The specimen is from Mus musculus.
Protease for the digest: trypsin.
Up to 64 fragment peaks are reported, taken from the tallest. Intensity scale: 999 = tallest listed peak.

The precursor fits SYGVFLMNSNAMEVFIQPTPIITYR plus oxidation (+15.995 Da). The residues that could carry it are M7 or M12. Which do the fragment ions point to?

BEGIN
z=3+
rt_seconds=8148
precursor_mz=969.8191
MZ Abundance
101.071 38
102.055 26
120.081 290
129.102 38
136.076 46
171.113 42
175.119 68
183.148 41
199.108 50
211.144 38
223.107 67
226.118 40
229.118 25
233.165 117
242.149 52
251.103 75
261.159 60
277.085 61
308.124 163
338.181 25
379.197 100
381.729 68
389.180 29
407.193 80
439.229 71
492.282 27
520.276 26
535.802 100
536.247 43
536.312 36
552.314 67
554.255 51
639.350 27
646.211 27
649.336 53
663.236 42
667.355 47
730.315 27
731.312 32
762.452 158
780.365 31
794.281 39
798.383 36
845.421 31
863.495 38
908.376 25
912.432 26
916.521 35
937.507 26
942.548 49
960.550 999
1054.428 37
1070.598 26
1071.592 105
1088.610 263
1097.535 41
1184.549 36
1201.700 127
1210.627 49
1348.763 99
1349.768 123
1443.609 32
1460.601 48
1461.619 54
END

The modified site is M12, giving SYGVFLMNSNAM(ox)EVFIQPTPIITYR. Checked against b7 at 798.383, b8 at 912.432 and b11 at 1184.549: M12 fits, no fit for M7.

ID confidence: confident
Peak labels:
175.12	y1
338.18	y2
439.23	y3
552.31	y4
762.45	y6
381.73	y6++
863.50	y7
960.55	y8
1088.61	y9
1201.70	y10
1348.76	y11
251.10	b2
308.12	b3
407.19	b4
554.26	b5
798.38	b7
912.43	b8
1184.55	b11
942.55	y8-H2O
1070.60	y9-H2O
1071.59	y9-NH3
535.80	y9-H2O++
389.18	b4-H2O
536.25	b5-H2O
649.34	b6-H2O
223.11	a2
379.20	a4
171.11	int PT-CO
183.15	int PI-CO
199.11	int PT
211.14	int PI
226.12	int QP
229.12	int EV
233.17	int FL-CO
242.15	int IQ
261.16	int FL
277.09	int M(ox)E
101.07	Q immonium
102.06	E immonium
120.08	F immonium
136.08	Y immonium
1349.77	y11 M+1